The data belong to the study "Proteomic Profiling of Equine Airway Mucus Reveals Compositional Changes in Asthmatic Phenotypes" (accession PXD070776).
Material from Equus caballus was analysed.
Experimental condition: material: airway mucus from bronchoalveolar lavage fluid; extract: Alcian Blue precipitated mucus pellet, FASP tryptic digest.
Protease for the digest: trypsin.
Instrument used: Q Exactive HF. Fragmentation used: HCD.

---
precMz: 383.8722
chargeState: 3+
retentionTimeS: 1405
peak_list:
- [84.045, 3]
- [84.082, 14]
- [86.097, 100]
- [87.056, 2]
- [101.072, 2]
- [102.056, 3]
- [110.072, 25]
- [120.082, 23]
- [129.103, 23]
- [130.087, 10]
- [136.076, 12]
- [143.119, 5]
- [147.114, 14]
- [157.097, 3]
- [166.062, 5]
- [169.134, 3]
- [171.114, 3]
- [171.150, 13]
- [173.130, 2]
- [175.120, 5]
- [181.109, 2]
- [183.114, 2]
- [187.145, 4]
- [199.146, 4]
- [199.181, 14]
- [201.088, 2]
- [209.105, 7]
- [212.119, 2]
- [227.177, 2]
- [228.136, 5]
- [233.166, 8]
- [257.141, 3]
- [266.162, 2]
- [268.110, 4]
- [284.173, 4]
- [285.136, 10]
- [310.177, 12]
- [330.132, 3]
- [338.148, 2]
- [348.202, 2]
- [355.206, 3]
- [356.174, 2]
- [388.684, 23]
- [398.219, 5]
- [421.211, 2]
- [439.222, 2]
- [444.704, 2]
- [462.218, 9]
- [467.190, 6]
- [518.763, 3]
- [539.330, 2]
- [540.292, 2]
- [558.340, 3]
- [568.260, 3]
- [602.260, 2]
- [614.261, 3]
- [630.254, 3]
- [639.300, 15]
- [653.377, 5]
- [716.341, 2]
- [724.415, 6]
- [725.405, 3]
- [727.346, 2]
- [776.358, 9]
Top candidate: LLFHAEEYK, 99%
Modifications: none
Elemental formula: C55H80N12O15
Calculated monoisotopic mass: 1148.5866 Da
Precursor mass error: +7.1 ppm
Bonds covered: 8 of 8
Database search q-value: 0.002
Neutral mass: 1148.595 Da
Residues whose order the peaks leave open: none
Peak assignments: {"L/I immonium": 86.097, "H immonium": 110.072, "y1-H2O+": 129.103, "F immonium": 120.082, "y6++": 388.684, "y5+": 639.300, "y1+": 147.114, "K-NH3 immonium": 84.082, "a2+": 199.181, "y2+": 310.177, "Y immonium": 136.076, "internal-FH": 285.136, "y1-NH3+": 130.087, "y6+": 776.358, "y7++": 462.218, "internal-HA": 209.105, "internal-HAEE": 467.190, "internal-LFH": 398.219, "internal-FH-CO": 257.141, "y4+": 568.260, "internal-AEE": 330.132, "y8++": 518.763, "E-H2O immonium": 84.045, "E immonium": 102.056, "y3+": 439.222, "y3-H2O+": 421.211, "internal-HA-CO": 181.109, "internal-FHA": 356.174, "b2+": 227.177, "internal-AE": 201.088, "internal-HAE": 338.148}